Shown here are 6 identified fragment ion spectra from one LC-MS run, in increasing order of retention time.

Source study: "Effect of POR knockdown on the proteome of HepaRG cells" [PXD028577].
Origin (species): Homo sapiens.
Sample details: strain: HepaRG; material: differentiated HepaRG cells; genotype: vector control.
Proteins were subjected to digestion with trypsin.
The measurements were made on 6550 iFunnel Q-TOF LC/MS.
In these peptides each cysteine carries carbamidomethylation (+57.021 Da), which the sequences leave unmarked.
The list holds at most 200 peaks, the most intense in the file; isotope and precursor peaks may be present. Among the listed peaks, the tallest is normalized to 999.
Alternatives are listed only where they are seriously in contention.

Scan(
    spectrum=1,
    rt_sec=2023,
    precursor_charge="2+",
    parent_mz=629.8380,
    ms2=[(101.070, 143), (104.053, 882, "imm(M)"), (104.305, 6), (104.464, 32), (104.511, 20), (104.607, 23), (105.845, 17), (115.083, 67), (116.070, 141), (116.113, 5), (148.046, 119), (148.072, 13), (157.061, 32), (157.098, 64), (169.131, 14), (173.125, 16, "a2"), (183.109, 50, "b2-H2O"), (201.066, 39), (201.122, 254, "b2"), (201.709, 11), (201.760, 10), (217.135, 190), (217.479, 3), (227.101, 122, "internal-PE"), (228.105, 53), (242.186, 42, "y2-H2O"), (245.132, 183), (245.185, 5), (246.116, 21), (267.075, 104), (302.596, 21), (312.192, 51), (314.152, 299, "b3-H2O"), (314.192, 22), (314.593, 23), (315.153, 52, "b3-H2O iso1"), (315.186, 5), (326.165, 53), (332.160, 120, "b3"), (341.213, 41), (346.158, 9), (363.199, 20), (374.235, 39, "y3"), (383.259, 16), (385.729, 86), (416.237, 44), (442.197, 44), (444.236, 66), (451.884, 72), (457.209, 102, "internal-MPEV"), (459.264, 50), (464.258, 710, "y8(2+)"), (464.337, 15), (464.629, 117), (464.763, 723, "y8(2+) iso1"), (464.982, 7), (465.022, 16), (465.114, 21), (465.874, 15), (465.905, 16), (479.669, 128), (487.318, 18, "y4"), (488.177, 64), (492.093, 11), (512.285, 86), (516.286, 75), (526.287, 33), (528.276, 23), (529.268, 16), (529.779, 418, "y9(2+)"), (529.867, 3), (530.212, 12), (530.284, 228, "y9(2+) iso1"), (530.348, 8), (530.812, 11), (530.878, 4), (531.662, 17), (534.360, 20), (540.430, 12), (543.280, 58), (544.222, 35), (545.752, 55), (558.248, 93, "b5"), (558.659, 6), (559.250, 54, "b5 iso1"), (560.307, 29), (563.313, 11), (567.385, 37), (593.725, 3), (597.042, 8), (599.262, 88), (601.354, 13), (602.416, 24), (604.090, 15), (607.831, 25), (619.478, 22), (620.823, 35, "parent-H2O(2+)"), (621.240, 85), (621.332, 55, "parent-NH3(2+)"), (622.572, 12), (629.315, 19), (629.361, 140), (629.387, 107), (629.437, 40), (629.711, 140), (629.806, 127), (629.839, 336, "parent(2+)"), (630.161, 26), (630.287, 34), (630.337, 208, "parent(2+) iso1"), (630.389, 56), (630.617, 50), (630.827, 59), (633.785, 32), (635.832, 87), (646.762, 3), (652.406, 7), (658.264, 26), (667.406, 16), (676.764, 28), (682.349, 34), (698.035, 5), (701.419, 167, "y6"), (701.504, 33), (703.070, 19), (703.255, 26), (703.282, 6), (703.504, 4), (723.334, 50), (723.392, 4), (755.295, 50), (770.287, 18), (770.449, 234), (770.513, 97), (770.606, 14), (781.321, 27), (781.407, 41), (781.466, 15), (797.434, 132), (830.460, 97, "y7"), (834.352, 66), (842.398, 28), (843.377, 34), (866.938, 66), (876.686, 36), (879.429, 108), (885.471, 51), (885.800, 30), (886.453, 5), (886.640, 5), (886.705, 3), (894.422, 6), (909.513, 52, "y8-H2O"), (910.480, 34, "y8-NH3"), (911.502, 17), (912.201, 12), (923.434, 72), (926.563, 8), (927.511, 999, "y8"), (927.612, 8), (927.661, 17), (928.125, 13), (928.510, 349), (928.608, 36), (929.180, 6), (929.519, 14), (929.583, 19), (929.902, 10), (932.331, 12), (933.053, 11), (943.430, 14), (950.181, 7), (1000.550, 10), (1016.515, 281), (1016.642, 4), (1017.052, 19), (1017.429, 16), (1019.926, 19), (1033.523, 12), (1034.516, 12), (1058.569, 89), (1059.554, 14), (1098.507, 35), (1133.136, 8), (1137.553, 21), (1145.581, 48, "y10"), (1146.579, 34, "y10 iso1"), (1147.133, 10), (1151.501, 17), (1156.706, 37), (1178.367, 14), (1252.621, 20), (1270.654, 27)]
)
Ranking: {"ISMPEVDLNLK": 0.98}

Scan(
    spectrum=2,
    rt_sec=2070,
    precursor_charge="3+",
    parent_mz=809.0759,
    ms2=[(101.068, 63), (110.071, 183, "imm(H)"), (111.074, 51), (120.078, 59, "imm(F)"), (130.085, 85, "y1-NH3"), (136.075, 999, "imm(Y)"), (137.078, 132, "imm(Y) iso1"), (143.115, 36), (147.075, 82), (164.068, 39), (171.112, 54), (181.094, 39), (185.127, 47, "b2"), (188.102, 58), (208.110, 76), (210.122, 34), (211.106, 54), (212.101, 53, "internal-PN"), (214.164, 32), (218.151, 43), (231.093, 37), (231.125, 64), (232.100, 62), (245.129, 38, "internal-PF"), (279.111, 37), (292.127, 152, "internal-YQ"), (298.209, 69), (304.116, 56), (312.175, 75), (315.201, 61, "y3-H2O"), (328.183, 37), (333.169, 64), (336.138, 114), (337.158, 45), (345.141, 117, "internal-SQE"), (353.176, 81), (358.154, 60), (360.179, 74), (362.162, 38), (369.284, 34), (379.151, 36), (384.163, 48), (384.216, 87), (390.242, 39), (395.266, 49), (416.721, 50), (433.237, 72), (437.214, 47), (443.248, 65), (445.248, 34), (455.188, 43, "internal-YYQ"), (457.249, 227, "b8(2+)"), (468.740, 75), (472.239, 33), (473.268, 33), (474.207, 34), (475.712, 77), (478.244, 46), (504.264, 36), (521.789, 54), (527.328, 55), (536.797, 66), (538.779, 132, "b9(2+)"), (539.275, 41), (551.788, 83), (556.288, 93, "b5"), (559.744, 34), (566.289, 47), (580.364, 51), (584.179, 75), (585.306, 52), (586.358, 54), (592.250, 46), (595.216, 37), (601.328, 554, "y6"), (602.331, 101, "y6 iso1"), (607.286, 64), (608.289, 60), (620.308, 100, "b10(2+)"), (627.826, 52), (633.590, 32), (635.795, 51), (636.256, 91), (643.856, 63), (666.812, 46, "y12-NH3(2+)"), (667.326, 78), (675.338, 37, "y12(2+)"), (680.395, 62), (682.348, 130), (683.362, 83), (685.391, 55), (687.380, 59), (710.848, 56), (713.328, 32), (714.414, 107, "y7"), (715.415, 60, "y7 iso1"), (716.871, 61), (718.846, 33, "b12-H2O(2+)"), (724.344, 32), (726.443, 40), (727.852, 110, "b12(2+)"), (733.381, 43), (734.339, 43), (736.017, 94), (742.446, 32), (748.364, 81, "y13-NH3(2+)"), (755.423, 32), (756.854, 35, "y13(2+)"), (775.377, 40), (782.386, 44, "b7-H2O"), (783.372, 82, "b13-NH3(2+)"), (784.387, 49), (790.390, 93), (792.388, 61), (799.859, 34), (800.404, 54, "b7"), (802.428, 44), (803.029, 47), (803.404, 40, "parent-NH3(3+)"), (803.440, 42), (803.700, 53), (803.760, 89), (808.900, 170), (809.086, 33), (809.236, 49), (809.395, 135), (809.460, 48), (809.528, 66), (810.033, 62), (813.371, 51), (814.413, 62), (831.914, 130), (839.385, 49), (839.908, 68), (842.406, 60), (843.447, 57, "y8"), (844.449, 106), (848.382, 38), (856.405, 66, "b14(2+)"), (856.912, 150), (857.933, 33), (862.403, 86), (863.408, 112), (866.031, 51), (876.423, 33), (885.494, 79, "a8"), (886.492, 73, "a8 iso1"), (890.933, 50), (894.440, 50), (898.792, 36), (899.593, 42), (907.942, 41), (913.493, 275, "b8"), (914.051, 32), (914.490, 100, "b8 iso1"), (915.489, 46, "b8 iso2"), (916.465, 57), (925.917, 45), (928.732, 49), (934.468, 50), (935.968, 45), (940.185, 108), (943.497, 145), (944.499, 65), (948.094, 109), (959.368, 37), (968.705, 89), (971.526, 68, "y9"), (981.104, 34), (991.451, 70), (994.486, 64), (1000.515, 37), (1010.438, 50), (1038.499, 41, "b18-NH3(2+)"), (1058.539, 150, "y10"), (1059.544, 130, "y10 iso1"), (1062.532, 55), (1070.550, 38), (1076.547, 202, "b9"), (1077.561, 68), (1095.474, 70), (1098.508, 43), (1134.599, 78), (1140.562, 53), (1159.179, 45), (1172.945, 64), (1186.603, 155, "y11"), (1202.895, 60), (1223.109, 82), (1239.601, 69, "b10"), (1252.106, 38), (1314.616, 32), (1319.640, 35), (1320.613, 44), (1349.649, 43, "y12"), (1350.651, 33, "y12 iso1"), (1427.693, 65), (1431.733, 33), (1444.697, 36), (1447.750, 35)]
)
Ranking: {"LAHFSPFLYYQSQELPNGSVK": 0.99}
Probable co-eluting peptide: AILVDLEPGTMDSVR, 2+, precursor 808.42. Ions: 298.209 -> b3, 607.286 -> y5, 862.403 -> y8, 991.451 -> y9

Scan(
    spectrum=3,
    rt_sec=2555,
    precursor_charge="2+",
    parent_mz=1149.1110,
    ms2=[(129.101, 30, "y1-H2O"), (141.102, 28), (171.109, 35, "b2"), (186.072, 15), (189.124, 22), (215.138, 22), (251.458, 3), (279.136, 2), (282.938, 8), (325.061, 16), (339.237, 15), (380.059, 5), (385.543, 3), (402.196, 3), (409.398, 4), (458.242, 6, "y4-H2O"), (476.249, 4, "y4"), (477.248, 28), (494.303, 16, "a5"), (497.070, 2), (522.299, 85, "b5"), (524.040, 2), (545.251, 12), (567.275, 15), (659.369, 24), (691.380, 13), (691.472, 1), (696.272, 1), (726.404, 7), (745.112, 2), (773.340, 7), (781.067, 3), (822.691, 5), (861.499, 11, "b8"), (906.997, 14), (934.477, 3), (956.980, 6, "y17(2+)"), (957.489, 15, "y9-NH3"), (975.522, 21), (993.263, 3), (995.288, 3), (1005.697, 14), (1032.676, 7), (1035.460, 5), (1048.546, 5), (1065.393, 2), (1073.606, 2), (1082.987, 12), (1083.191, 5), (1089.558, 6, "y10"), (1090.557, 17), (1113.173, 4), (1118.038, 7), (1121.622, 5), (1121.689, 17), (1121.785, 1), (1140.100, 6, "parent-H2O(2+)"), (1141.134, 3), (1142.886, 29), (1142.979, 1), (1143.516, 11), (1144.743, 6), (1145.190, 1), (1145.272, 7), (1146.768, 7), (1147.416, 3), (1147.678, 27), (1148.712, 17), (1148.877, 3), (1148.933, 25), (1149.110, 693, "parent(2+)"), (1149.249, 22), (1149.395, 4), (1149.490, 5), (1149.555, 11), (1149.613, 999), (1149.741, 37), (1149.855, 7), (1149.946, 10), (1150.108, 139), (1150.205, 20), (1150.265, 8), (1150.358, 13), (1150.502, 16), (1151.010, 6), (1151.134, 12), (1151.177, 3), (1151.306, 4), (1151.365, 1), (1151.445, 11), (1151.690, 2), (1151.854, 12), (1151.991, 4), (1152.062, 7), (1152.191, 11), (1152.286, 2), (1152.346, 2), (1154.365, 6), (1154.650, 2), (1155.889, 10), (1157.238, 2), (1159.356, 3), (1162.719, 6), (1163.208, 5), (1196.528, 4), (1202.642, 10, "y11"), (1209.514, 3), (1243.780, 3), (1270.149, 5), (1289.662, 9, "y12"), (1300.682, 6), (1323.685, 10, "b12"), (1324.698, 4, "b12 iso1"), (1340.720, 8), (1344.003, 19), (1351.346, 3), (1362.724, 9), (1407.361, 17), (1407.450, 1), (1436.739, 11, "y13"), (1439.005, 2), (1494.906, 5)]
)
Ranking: {"GITLHPELFSIDNGLLTPTMK": 0.90}

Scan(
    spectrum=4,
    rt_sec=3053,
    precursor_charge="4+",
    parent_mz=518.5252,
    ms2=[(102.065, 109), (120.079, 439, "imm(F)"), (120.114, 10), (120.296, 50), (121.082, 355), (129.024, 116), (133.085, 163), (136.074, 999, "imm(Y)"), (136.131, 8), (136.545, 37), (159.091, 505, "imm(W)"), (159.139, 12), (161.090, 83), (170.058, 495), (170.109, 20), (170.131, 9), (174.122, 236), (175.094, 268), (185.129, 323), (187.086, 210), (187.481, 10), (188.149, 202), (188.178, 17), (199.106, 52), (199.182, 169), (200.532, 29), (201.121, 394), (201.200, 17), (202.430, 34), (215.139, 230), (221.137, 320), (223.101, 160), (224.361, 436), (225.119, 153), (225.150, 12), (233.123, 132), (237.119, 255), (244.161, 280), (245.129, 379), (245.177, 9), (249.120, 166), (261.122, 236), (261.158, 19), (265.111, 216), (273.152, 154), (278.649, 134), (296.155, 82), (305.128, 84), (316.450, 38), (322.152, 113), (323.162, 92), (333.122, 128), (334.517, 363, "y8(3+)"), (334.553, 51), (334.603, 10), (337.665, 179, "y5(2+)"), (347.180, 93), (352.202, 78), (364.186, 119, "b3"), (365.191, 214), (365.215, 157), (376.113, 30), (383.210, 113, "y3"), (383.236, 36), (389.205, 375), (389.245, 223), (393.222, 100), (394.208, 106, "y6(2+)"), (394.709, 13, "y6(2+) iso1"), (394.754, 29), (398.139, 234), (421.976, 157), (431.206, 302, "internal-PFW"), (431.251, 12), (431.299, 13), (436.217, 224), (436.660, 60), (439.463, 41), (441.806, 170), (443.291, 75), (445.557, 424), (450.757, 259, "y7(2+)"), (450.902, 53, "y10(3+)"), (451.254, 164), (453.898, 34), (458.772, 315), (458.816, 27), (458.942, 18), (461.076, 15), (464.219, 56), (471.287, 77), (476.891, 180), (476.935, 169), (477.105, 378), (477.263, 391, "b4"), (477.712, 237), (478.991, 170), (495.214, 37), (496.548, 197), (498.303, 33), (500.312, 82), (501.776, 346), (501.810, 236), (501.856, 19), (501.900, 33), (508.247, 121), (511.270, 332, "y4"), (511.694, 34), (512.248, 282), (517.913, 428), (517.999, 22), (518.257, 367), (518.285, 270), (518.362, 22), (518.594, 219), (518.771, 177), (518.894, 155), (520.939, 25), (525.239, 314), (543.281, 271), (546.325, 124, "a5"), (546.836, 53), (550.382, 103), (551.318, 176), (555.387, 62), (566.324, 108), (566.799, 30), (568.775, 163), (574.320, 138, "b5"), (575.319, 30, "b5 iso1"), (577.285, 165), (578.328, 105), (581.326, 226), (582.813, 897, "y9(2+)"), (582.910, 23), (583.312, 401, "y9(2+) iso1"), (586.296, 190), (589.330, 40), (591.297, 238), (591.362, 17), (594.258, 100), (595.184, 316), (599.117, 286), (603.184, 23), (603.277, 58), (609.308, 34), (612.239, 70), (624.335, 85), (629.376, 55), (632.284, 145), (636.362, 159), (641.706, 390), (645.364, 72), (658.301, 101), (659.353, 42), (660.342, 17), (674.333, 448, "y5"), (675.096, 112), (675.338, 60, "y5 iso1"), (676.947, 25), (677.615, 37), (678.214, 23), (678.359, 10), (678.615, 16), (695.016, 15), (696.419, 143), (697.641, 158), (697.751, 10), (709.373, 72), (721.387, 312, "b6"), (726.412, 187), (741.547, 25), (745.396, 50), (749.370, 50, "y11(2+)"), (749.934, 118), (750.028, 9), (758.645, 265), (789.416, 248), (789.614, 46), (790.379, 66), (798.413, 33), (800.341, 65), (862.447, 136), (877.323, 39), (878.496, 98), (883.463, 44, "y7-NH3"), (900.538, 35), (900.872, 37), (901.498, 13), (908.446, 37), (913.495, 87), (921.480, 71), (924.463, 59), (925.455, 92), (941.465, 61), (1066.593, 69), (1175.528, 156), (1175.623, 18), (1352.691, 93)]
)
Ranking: {"YSLLPFWYTLLYQAHR": 0.99}

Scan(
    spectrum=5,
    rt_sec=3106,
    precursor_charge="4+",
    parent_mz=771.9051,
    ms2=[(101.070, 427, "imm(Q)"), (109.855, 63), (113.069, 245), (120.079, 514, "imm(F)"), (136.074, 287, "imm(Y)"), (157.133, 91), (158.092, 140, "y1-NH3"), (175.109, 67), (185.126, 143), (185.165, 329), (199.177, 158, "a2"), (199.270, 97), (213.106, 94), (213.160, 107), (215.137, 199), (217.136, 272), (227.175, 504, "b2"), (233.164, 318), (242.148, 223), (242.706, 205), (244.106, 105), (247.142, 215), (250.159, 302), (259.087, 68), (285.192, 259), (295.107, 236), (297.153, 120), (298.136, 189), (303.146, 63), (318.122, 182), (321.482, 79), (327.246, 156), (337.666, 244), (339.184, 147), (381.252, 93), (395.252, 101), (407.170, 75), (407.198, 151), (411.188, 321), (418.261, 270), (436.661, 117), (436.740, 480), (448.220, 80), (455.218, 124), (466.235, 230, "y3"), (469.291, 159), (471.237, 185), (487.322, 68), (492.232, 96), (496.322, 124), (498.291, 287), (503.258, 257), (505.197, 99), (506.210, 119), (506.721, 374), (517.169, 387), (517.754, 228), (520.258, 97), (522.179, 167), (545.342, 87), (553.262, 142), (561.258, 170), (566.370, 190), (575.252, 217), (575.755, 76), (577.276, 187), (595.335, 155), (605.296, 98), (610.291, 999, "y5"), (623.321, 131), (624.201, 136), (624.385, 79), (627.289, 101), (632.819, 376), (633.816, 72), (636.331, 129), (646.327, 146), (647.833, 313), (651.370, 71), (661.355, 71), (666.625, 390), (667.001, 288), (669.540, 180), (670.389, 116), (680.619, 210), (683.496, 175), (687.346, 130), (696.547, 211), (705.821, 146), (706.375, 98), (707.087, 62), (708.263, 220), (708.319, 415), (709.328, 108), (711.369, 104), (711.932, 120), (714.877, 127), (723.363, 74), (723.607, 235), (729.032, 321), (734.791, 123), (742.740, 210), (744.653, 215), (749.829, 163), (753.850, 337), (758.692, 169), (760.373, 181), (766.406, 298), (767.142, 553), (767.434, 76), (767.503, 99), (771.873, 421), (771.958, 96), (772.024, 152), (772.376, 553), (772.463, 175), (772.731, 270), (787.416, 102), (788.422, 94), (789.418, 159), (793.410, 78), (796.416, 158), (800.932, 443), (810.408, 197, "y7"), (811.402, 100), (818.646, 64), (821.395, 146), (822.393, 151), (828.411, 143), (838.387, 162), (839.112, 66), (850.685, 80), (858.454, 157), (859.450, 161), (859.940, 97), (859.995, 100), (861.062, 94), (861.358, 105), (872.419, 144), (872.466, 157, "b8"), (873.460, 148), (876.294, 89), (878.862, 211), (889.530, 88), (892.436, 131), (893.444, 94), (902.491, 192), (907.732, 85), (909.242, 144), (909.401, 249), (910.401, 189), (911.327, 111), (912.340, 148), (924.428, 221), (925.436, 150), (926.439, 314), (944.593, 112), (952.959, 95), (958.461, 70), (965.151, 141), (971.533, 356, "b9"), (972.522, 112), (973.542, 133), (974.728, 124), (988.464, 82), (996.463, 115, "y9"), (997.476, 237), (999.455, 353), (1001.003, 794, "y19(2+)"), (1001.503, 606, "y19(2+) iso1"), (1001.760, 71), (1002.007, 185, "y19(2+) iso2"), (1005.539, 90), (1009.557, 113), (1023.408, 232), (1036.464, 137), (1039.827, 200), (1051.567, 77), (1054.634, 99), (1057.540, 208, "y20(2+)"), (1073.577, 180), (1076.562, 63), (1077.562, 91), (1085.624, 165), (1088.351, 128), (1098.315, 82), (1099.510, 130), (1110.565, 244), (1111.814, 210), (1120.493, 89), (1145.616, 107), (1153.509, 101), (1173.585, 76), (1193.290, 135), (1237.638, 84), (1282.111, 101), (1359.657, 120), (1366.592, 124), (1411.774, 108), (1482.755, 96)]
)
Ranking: {"LIAPAVCFVIPPTDPEALALADSLGSQYR": 0.90}

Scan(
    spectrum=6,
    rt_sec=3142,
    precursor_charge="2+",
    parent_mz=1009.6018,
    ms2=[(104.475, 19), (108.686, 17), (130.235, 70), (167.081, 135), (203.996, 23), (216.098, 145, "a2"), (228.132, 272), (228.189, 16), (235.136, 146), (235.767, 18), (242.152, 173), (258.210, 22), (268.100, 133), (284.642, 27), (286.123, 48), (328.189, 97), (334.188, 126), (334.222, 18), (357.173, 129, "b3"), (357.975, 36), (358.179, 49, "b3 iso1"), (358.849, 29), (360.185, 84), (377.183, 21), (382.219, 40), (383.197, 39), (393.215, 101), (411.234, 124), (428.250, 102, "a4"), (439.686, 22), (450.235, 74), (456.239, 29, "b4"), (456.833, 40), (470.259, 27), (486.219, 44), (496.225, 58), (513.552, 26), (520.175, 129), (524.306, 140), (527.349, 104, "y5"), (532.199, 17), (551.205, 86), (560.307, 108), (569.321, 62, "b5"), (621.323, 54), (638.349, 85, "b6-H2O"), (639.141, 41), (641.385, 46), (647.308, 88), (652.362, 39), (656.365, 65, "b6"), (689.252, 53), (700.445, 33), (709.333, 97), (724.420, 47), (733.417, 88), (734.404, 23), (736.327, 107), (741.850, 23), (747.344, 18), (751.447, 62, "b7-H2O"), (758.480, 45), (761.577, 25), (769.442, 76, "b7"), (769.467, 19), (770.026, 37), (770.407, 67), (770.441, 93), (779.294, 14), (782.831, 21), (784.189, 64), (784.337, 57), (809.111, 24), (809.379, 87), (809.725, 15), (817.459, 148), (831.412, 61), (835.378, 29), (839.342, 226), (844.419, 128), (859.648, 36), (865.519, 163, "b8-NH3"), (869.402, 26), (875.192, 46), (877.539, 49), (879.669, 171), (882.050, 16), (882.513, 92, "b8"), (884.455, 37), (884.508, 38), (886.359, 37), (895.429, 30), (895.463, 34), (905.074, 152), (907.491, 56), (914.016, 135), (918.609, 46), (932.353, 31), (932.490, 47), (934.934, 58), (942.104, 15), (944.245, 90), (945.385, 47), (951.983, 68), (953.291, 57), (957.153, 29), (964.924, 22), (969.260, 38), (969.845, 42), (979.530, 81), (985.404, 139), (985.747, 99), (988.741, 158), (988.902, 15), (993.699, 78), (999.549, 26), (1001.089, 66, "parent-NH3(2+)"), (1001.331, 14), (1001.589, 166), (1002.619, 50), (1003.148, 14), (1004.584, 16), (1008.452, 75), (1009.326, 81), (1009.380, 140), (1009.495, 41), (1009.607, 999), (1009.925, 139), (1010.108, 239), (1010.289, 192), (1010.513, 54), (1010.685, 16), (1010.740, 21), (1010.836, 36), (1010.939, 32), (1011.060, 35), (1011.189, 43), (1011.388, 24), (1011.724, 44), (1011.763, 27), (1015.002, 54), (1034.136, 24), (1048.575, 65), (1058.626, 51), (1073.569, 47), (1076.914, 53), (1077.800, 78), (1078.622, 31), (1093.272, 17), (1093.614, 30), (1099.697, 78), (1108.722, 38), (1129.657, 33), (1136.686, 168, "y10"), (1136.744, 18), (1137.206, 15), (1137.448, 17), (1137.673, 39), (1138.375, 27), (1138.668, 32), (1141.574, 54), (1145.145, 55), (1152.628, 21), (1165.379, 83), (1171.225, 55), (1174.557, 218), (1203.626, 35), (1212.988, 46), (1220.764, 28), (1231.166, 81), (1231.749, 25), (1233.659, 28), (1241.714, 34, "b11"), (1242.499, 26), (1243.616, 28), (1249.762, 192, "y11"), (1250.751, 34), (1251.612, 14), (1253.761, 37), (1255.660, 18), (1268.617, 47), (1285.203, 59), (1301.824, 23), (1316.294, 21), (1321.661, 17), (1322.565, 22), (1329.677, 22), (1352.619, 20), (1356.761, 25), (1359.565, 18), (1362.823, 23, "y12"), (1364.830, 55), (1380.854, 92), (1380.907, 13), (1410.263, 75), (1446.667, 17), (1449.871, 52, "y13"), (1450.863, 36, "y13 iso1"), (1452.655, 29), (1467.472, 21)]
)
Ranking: {"QDLVISLLPYVLHPLVAK": 0.85, "DQLVISLLPYVLHPLVAK": 0.05}